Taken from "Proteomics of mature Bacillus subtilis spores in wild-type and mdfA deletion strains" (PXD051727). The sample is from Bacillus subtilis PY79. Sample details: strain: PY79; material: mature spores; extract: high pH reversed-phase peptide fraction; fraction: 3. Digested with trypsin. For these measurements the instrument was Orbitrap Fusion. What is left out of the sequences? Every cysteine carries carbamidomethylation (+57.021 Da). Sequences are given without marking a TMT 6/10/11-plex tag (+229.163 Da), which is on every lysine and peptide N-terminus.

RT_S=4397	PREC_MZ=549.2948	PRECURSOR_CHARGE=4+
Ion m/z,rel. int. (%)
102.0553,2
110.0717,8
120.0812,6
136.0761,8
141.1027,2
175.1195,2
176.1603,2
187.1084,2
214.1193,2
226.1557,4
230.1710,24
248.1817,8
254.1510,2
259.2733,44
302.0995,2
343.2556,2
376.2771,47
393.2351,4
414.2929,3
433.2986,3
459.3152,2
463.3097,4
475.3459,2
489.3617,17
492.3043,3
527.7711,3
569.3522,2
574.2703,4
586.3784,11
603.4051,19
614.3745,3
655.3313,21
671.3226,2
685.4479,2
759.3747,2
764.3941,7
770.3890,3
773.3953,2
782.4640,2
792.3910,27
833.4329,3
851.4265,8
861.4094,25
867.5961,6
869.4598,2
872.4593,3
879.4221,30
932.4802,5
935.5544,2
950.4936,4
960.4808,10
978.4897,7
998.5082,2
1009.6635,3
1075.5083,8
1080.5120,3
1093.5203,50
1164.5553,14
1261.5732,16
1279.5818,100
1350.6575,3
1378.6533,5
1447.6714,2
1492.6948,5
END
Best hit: YFDHSVDADVNVNLK (99%)
PTMs: only the fixed ones | Elemental formula: C93[13C]8H154N22[15N]2O30 | Calculated monoisotopic mass: 2193.1472 Da | Matched intensity: 78% | Bonds covered: 13 of 14 | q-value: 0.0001 | From protein: Ribosome hibernation promotion factor (yvyD, P28368) | Taxon: Bacillus subtilis | Neutral mass: 2193.150 Da
Fragment ions: 1279.5818 (b9); 1093.5203 (b7); 376.2771 (y1); 879.4221 (b5); 792.3910 (b4); 861.4094 (b5-H2O); 230.1710 (tag ion); 655.3313 (b3); 603.4051 (y3); 489.3617 (y2); 1261.5732 (b9-H2O); 1164.5553 (b8); 586.3784 (y3-NH3); 960.4808 (b6-H2O); 851.4265 (a5); 136.0761 (immonium Y); 1075.5083 (b7-H2O); 110.0717 (immonium H); 978.4897 (b6); 764.3941 (a4); 120.0812 (immonium F); 1378.6533 (b10); 1492.6948 (b11); 950.4936 (a6); 393.2351 (b1); 1350.6575 (a10); 187.1084 (internal-SV); 302.0995 (internal-DAD); 685.4479 (y4-NH3); 214.1193 (internal-VN)